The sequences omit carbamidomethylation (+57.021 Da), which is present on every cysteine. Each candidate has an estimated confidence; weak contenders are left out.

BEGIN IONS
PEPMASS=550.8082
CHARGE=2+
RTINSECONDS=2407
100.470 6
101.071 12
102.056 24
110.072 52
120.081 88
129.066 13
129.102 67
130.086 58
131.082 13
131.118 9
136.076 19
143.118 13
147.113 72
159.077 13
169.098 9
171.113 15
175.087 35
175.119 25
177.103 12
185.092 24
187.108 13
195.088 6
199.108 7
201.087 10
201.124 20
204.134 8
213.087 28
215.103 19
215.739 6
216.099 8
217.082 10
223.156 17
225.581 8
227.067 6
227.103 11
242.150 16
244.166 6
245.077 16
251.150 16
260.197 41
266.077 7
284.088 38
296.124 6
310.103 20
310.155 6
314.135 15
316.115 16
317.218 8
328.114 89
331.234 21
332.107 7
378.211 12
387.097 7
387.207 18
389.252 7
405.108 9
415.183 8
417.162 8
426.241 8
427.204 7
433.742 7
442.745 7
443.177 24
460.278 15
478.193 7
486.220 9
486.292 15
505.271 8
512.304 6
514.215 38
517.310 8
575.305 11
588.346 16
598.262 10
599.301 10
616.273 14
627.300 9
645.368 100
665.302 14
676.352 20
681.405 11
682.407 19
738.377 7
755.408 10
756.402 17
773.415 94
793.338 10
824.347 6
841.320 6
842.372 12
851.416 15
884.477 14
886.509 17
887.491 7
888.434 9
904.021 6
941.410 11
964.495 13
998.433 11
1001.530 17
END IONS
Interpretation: VDIQGAQTLR, probability 99%
Mods: none; Precursor error: +3.0 ppm; Explained intensity: 14%; Bonds covered: 7 of 9; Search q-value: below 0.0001; Measured neutral mass: 1099.602 Da; Order taken from the database: I3-Q4, T8-L9
Assignments: y1 (175.119) | y3 (389.252) | y4 (517.310) | y5 (588.346) | y6 (645.368) | y8 (886.509) | y9 (1001.530) | b2 (215.103) | y7-17 (756.402) | y7-18(2+) (378.211) | a2 (187.108) | Imm-Q (101.071)

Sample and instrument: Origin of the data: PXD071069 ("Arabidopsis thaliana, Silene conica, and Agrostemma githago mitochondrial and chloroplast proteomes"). Experimental condition: organism: Arabidopsis thaliana; strain: Col-0; material: purified chloroplasts from rosette leaves; time: about 9 weeks after sowing; medium: potting mix, short day (10 h light); extract: PreOmics iST lysis, S-trap tryptic digest. Digestion protease: trypsin. Run on Q Exactive HF, fragmented with HCD.